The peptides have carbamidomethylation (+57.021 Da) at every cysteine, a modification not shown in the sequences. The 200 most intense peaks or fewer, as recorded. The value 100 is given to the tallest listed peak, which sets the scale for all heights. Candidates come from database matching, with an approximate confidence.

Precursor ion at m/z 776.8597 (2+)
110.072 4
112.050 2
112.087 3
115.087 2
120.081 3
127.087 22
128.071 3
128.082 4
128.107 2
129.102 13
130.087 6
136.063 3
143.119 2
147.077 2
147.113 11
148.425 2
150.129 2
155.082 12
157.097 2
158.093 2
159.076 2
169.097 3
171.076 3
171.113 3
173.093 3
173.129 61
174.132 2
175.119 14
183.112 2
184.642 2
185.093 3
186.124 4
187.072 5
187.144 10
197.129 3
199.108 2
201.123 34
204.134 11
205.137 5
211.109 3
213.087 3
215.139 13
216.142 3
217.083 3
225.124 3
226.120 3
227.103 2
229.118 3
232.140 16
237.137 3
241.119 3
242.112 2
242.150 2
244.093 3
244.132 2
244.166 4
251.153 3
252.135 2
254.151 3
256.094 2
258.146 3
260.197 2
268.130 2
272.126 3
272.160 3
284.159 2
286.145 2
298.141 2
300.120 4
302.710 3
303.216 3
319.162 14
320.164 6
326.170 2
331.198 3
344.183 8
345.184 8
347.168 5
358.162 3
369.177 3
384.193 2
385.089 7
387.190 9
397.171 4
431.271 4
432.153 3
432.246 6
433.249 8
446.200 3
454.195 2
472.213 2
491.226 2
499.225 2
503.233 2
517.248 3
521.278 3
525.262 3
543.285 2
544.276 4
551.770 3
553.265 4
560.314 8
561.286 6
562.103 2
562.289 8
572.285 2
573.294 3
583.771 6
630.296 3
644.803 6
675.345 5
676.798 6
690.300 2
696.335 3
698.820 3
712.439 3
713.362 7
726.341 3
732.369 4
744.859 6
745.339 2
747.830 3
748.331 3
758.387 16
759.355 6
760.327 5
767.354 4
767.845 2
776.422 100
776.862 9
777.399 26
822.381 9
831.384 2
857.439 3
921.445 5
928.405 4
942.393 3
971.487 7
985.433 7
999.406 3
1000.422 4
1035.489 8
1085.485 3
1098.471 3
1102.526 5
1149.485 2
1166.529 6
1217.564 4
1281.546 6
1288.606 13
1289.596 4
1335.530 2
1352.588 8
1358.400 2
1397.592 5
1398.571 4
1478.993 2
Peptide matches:
* TVADMNVM[Oxidation]DEQRK [99%]
Precursor mass error: +1.8 ppm
Intensity explained: 31%
Bond coverage: 12 of 12
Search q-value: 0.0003
Stretches of unproven order: none
Ion assignments: 112.087 [imm(R-NH3)] | 129.102 [y1-H2O] | 130.087 [y1-NH3] | 147.113 [y1] | 173.129 [a2] | 174.132 [a2 iso1] | 183.112 [b2-H2O] | 201.123 [b2] | 244.166 [a3] | 254.151 [b3-H2O] | 272.160 [b3] | 303.216 [y2] | 369.177 [b4-H2O] | 387.190 [b4] | 431.271 [y3] | 432.153 [int(ADMN)] | 543.285 [y4-NH3] | 551.770 [y9-CH4SO 2+] | 560.314 [y4] | 583.771 [y9 2+] | 644.803 [y11-CH4SO 2+] | 675.345 [y5] | 676.798 [y11 2+] | 726.341 [y12 2+] | 744.859 [p-CH4SO 2+] | 767.845 [p-H2O 2+] | 776.862 [p 2+] | 822.381 [y6] | 921.445 [y7] | 971.487 [y8-CH4SO] | 1035.489 [y8] | 1102.526 [y9-CH4SO] | 1149.485 [y9-NH3] | 1166.529 [y9] | 1217.564 [y10-CH4SO] | 1281.546 [y10] | 1352.588 [y11]

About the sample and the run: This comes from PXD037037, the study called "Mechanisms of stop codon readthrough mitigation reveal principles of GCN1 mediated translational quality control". Species listed for the study: Caenorhabditis elegans and Homo sapiens. For digestion, trypsin was used. Fragmentation by HCD; spectra measured on Q Exactive HF.